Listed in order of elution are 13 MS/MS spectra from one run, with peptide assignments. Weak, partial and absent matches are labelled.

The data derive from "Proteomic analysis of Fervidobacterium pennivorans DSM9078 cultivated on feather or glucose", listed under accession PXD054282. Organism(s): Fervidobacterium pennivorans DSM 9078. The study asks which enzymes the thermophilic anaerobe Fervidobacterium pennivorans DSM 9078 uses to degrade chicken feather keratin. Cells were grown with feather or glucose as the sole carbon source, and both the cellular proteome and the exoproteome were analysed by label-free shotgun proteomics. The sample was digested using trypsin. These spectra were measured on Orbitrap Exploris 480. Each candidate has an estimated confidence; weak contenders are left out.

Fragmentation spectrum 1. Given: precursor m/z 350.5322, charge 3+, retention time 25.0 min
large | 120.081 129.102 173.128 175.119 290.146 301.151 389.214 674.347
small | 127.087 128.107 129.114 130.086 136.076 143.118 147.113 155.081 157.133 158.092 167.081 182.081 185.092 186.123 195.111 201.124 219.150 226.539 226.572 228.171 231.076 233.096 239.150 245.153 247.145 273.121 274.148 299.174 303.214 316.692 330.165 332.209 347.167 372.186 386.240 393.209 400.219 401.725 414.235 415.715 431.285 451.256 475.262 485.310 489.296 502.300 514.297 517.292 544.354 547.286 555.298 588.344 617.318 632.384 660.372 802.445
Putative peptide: FVKGDIVDR as its M+1 isotope (confidence 0.99)
Modifications: none
Organism: Fervidobacterium pennivorans
What each peak is:
mz,ion
120.081,imm(F)
129.114,imm(R)
158.092,y1-NH3
175.119,y1
186.123,int KG
195.111,y3^2
219.150,a2
228.171,int VK
247.145,b2
273.121,y2-NH3
274.148,b5^2
290.146,y2
301.151,int KGD
372.186,y3-NH3
389.214,y3
393.209,y7-NH3^2
400.219,int VKGD
401.725,y7^2
414.235,int KGDI
451.256,y8^2
502.300,y4
547.286,b5
660.372,b6
674.347,y6
802.445,y7

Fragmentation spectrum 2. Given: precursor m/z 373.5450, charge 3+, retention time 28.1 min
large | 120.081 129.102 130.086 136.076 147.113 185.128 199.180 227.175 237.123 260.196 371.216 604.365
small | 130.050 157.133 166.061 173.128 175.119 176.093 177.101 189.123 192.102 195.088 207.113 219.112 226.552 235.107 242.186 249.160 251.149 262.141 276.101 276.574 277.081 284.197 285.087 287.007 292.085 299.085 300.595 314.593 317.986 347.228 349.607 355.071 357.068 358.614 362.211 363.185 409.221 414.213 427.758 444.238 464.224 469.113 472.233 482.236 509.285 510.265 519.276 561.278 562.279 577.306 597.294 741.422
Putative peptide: TYIHGTVSIK (confidence 0.99)
Modifications: none
Organism: Fervidobacterium pennivorans
What each peak is:
mz,ion
129.102,y1-H2O
130.086,y1-NH3
136.076,imm(Y)
147.113,y1
237.123,a2
242.186,y2-H2O
260.196,y2
347.228,y3
362.211,y7-H2O^2
371.216,y7^2
409.221,int IHGT
414.213,int YIH
427.758,y8^2
509.285,y9^2
604.365,y6
741.422,y7

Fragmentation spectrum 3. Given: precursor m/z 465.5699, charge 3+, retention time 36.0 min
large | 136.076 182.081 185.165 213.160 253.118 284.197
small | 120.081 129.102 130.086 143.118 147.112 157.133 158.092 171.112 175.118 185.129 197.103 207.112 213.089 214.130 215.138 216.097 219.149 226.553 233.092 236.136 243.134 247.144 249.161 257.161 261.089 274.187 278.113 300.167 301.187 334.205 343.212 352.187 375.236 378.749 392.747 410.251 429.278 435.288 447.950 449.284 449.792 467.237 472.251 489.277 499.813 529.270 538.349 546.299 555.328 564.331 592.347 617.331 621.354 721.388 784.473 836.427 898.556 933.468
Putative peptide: ALYNPDEYKGPK (confidence 0.90)
Modifications: none
Organism: Fervidobacterium pennivorans
What each peak is:
mz,ion
129.102,y1-H2O
130.086,y1-NH3
136.076,imm(Y)
147.112,y1
157.133,a2
185.129,b2
301.187,y3
352.187,y6-H2O^2
429.278,y4
467.237,y8^2
592.347,y5
721.388,y6
836.427,y7
933.468,y8

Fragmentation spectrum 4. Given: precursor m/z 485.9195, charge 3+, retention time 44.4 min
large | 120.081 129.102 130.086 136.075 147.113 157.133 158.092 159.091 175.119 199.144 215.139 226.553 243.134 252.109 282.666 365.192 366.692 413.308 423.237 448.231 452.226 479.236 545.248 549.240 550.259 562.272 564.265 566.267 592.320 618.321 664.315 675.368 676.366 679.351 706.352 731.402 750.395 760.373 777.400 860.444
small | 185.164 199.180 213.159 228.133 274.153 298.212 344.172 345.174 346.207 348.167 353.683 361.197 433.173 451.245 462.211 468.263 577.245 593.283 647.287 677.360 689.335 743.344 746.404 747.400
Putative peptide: no confident match

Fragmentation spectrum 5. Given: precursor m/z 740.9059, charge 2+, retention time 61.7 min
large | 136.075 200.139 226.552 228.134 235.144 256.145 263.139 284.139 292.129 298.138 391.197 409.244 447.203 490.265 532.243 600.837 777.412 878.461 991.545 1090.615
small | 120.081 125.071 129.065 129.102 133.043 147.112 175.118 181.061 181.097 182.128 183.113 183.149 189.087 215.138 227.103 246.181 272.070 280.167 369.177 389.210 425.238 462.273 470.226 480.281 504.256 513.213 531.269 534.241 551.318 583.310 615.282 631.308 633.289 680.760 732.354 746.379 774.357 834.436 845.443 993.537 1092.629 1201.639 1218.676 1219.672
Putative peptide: VYQVITPEAAYVK (confidence 0.99)
Modifications: none
Organism: Fervidobacterium pennivorans
What each peak is:
mz,ion
129.102,y1-H2O
136.075,imm(Y)
147.112,y1
200.139,int QV-CO
215.138,int IT
227.103,int PE
228.134,int QV
235.144,a2
246.181,y2
263.139,b2
292.129,int YQ
298.138,int PEA
369.177,int PEAA
389.210,y7^2
391.197,b3
409.244,y3
462.273,y4-H2O
480.281,y4
490.265,b4
532.243,int PEAAY
551.318,y5
600.837,y11-H2O^2
631.308,int PEAAYV
777.412,y7
878.461,y8
991.545,y9
1090.615,y10
1201.639,y11-NH3
1218.676,y11
1219.672,y11 M+1

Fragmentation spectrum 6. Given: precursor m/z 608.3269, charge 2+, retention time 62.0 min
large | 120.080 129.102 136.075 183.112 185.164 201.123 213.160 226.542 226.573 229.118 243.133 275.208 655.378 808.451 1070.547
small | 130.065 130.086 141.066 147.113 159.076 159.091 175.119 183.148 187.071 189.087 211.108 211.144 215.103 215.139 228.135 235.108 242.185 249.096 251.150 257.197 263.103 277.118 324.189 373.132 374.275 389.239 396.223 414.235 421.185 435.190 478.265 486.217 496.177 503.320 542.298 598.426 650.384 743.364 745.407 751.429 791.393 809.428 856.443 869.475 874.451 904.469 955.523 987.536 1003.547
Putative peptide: EVIEENLKEL (confidence 0.95)
Modifications: none
Organism: Fervidobacterium pennivorans
What each peak is:
mz,ion
201.123,a2
211.108,b2-H2O
229.118,b2
243.133,y2-H2O
324.189,b3-H2O
389.239,y3
745.407,y6
856.443,y7-H2O
874.451,y7
987.536,y8

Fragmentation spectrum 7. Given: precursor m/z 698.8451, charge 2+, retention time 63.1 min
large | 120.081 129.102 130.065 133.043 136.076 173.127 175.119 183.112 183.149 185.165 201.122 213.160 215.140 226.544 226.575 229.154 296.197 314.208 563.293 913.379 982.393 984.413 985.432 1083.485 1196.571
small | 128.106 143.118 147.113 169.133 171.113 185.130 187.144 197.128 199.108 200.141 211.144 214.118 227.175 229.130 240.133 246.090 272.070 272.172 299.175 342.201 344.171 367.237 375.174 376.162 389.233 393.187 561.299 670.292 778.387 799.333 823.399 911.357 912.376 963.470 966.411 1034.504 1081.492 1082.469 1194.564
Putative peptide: VTLVANENYW[Dioxidation]R (confidence 0.90)
Modifications: dioxidation on W10
Organism: Fervidobacterium pennivorans
What each peak is:
mz,ion
136.076,imm(Y)
143.118,int VA-CO
171.113,int VA
173.127,a2
175.119,y1
183.112,b2-H2O
185.165,int LV-CO
187.144,int TL-CO
197.128,int TL-H2O
201.122,b2
213.160,int LV
215.140,int TL
296.197,b3-H2O
314.208,b3
375.174,y2-H2O
376.162,y2-NH3
393.187,y2
670.292,y4
799.333,y5
913.379,y6
966.411,y7-H2O
984.413,y7
1083.485,y8
1196.571,y9

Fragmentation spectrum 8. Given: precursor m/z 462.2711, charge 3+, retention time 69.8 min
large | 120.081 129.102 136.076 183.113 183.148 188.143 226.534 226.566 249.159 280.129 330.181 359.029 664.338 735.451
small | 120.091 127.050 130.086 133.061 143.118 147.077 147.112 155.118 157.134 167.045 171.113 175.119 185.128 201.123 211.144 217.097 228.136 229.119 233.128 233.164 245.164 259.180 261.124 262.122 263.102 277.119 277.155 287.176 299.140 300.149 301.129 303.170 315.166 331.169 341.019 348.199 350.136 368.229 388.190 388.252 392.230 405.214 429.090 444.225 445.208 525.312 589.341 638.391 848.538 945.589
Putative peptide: LYYPLPLHLQK (confidence 0.99)
Modifications: none
Organism: Fervidobacterium pennivorans
What each peak is:
mz,ion
129.102,y1-H2O
130.086,y1-NH3
136.076,imm(Y)
147.112,y1
249.159,a2
277.155,b2
368.229,y6^2
388.252,y3
525.312,y4
589.341,int PLHLQ
638.391,y5
735.451,y6
848.538,y7
945.589,y8

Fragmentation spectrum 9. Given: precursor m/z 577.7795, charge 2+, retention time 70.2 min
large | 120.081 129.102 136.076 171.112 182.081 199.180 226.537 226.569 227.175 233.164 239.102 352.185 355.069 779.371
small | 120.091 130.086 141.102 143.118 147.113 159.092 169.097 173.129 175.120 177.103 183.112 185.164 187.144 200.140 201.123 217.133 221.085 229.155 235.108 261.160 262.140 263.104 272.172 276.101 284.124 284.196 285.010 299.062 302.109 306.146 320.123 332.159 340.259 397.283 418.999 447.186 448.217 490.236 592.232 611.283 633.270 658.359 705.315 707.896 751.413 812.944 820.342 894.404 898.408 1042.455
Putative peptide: IFDPAYWDK (confidence 0.85)
Modifications: none
Organism: Fervidobacterium pennivorans
What each peak is:
mz,ion
120.081,imm(F)
129.102,y1-H2O
130.086,y1-NH3
136.076,imm(Y)
147.113,y1
159.092,imm(W)
233.164,a2
261.160,b2
262.140,y2
284.124,int DPA
306.146,y4^2
332.159,int PAY
447.186,int DPAY
448.217,y3
611.283,y4
633.270,int PAYWD
779.371,y6
894.404,y7

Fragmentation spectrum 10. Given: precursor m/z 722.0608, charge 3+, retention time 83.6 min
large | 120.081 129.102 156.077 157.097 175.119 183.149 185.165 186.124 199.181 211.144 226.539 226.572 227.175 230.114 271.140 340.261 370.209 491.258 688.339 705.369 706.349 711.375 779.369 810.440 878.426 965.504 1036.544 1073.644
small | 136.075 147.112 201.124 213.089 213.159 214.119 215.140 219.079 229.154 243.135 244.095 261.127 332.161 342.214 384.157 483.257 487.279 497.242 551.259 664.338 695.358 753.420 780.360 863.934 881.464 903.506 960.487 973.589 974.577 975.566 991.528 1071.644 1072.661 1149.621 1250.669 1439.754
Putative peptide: LLIVTDAGMTIAPDLEQKVH (confidence 0.90)
Modifications: none
Organism: Fervidobacterium pennivorans
What each peak is:
mz,ion
156.077,y1
199.181,a2
227.175,b2
244.095,int DAG
340.261,b3
483.257,y8^2
753.420,y6
960.487,y18-H2O^2
965.504,y8
1036.544,y9
1149.621,y10
1250.669,y11

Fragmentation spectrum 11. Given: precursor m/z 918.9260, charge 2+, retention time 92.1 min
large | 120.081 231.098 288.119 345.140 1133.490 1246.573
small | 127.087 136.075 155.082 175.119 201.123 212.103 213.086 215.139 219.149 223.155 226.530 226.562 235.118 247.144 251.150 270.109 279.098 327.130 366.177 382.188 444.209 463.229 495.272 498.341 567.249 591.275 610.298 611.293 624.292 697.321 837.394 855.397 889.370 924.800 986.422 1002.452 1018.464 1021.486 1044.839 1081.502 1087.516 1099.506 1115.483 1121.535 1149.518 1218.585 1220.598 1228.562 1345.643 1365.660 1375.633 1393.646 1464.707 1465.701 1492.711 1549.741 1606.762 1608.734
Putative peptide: FPHIDSGTYDIFVGGPD (confidence 0.99)
Modifications: none
Organism: Fervidobacterium pennivorans
What each peak is:
mz,ion
120.081,imm(F)
127.087,int GP-CO
136.075,imm(Y)
155.082,int GP
212.103,int GGP
213.086,y2-H2O
219.149,int FV-CO
223.155,int HI-CO
231.098,y2
235.118,int PH
247.144,int FV
251.150,int HI
270.109,y3-H2O
279.098,int YD
288.119,y3
327.130,y4-H2O
345.140,y4
366.177,int HID
382.188,b3
444.209,y5
463.229,int PHID
495.272,b4
567.249,b10^2
591.275,y6
610.298,b5
837.394,b8-H2O
855.397,b8
1018.464,b9
1115.483,b10-H2O
1133.490,b10
1218.585,a11
1228.562,b11-H2O
1246.573,b11
1375.633,b12-H2O
1393.646,b12
1464.707,a13
1465.701,a13 M+1
1492.711,b13
1549.741,b14
1606.762,b15

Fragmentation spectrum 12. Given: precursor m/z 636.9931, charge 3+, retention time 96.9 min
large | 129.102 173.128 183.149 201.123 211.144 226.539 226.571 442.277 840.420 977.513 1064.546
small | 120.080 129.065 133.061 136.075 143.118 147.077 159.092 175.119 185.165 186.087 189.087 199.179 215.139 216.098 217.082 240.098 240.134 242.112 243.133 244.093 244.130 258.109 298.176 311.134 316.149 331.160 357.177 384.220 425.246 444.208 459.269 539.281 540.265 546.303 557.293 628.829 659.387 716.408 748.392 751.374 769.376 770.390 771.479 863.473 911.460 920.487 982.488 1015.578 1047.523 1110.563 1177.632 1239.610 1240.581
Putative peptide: SLDQLIEQAAAETD[Dehydrated]PAVR (confidence 0.55) or SLDQLIEQAAAET[Dehydrated]DPAVR (confidence 0.25) or SLDQLIEQAAAE[Dehydrated]TDPAVR (confidence 0.10)
The peaks do not settle the modification site.
Organism: Fervidobacterium pennivorans
What each peak is (top candidate):
mz,ion
173.128,a2
175.119,y1
201.123,b2
316.149,b3
357.177,int LDQ
425.246,y4-NH3
442.277,y4
444.208,b4
539.281,b5-H2O
540.265,b5-NH3
557.293,b5
751.374,y7-H2O
769.376,y7
840.420,y8
911.460,y9
982.488,y10
1110.563,y11
1239.610,y12

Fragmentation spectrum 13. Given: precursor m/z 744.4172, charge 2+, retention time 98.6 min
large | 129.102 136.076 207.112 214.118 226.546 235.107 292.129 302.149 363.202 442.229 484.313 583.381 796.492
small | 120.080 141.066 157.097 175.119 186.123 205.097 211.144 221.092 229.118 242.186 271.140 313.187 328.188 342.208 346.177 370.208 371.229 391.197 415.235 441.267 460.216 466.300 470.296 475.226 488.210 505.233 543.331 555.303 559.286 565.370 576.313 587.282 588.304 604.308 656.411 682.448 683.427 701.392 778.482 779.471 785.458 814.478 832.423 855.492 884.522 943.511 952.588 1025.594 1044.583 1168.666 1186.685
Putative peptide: AYGVNVVEIKLPW (confidence 0.99)
Modifications: none
Organism: Fervidobacterium pennivorans
What each peak is:
mz,ion
129.102,int GV-CO
136.076,imm(Y)
157.097,int GV
186.123,int VN-CO
205.097,y1
207.112,a2
211.144,int LP
214.118,int VN
221.092,int YG
229.118,int VE
235.107,b2
242.186,int IK
271.140,int GVN
292.129,b3
302.149,y2
313.187,int VNV
328.188,int VVE
363.202,a4
370.208,int GVNV
371.229,int EIK
391.197,b4
415.235,y3
441.267,int VVEI
442.229,int NVVE
470.296,int VEIK
484.313,int EIKL
488.210,b5-NH3
543.331,y4
576.313,a6
587.282,b6-NH3
604.308,b6
656.411,y5
785.458,y6
832.423,b8
884.522,y7
1168.666,b11-H2O
1186.685,b11